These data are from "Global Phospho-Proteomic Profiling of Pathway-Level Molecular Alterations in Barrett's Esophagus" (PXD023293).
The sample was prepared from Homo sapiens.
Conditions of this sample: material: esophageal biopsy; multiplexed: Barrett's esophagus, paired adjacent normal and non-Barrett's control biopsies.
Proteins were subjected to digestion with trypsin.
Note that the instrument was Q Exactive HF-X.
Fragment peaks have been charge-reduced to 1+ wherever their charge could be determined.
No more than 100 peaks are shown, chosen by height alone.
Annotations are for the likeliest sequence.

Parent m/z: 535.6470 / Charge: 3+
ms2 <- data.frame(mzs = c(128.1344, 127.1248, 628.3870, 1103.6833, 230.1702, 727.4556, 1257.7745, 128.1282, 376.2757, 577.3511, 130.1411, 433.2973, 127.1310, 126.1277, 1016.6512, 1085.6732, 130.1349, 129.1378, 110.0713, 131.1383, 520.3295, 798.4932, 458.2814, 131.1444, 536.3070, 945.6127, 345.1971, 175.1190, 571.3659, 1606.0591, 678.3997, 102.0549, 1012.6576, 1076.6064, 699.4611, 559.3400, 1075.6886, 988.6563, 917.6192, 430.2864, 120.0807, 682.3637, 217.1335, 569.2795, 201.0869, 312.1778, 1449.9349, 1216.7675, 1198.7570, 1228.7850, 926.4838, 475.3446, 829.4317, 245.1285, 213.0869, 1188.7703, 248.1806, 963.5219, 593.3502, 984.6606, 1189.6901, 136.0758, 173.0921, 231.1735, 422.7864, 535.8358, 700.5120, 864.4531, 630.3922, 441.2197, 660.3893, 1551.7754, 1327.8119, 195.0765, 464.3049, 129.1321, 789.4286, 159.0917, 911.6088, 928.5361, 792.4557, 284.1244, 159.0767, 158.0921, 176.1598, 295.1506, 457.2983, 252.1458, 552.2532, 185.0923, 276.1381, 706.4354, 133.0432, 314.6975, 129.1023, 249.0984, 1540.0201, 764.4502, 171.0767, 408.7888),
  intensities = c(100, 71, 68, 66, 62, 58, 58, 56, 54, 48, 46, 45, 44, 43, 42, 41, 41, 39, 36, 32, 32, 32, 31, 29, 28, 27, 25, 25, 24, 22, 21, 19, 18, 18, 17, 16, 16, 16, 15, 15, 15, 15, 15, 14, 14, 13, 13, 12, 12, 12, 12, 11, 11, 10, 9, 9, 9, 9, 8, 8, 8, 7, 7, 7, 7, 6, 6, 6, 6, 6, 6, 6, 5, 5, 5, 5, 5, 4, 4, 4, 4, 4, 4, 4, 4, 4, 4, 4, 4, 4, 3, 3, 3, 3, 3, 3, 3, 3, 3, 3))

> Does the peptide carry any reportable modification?
Yes. Modification entry: a TMT 6/10/11-plex tag on the N-terminus and a TMT 6/10/11-plex tag on K12.

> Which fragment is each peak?
376.2757 (y1 +K[+229.1629]), 433.2973 (y2 +G), 520.3295 (y3 +S), 577.3511 (y4 +G), 678.3997 (y5 +T), 345.1971 (b1 +[+229.1629]-D), 458.2814 (b2 +I), 571.3659 (b3 +I), 628.3870 (b4 +G), 727.4556 (b5 +V), 798.4932 (b6 +A), 559.3400 (y4-H2O), 660.3893 (y5-H2O), 789.4286 (y6-H2O), 430.2864 (a2), 699.4611 (a5), 102.0549 (imm. E), 230.1702 (cleaved tag), 126.1277 (tag reporter), 127.1248 (tag reporter), 127.1310 (tag reporter), 128.1282 (tag reporter), 128.1344 (tag reporter), 129.1321 (tag reporter), 129.1378 (tag reporter), 130.1349 (tag reporter), 130.1411 (tag reporter), 131.1383 (tag reporter), 131.1444 (tag reporter), 231.1735 (cleaved tag isotope)

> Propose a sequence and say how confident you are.
[+229.1629]-DIIGVAETGSGK[+229.1629]
Confidence: 0.99

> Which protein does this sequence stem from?
Probable ATP-dependent RNA helicase DDX23 (DDX23, Q9BUQ8), residues 430 to 441.